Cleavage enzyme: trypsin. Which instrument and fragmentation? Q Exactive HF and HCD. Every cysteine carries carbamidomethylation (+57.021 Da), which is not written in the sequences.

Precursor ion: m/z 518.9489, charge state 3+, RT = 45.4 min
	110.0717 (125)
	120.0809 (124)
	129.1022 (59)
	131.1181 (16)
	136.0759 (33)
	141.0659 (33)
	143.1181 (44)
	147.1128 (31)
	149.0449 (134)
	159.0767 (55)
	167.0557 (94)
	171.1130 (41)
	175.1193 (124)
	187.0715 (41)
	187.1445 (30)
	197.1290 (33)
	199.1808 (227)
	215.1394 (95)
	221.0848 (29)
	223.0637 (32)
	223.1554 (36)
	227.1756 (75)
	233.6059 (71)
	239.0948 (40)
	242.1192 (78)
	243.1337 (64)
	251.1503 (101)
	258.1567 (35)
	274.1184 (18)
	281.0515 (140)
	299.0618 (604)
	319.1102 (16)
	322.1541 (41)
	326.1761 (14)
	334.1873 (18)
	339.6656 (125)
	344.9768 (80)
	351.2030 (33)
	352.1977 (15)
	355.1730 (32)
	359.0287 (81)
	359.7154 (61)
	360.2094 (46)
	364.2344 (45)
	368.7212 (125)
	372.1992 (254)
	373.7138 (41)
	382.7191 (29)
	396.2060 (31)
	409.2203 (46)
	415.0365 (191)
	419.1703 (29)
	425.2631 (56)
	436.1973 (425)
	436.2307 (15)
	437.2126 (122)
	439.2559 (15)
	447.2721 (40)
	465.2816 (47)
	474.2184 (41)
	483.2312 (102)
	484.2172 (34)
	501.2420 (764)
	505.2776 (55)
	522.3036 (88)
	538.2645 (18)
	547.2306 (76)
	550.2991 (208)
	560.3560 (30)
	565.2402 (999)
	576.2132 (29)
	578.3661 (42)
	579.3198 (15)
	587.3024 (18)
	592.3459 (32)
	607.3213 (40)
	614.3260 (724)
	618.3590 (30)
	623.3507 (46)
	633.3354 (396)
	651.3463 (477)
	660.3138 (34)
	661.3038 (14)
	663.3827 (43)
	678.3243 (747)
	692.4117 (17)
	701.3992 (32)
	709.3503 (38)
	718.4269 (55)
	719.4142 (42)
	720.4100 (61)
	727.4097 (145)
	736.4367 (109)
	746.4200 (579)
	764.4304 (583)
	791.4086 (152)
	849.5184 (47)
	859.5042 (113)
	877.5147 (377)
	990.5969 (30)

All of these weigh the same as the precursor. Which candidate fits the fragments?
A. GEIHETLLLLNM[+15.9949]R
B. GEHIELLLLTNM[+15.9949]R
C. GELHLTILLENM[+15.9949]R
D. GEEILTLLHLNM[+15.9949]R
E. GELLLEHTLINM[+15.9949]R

GELHLTILLENM[+15.9949]R, labeled C. Matching the b and y ions to the spectrum gives 5 for A, 5 for B, 18 for C, 4 for D and 4 for E.

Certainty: very high, 99%
Ions assigned: {"110.0717": "imm(H)", "159.0767": "a2", "175.1193": "y1", "187.0715": "b2", "187.1445": "int LT-CO", "197.1290": "int LT-H2O", "199.1808": "int IL-CO", "215.1394": "int LT", "223.1554": "int LH-CO", "227.1756": "int IL", "243.1337": "int EL", "251.1503": "int LH", "258.1567": "y2-CH4SO", "274.1184": "y4-H2O^2", "322.1541": "y2", "326.1761": "b6^2", "334.1873": "int HLT-H2O", "339.6656": "y5^2", "352.1977": "int HLT", "364.2344": "int LHL", "372.1992": "y3-CH4SO", "373.7138": "b7-H2O^2", "382.7191": "b7^2", "396.2060": "y6^2", "409.2203": "a4", "419.1703": "y3-NH3", "436.1973": "y3", "437.2126": "b4", "439.2559": "b8^2", "465.2816": "int LHLT", "501.2420": "y4-CH4SO", "522.3036": "a5", "547.2306": "y4-H2O", "550.2991": "b5", "565.2402": "y4", "614.3260": "y5-CH4SO", "623.3507": "a6", "633.3354": "b6-H2O", "651.3463": "b6", "660.3138": "y5-H2O", "661.3038": "y5-NH3", "678.3243": "y5", "727.4097": "y6-CH4SO", "736.4367": "a7", "746.4200": "b7-H2O", "764.4304": "b7", "791.4086": "y6", "849.5184": "a8", "859.5042": "b8-H2O", "877.5147": "b8", "990.5969": "b9"}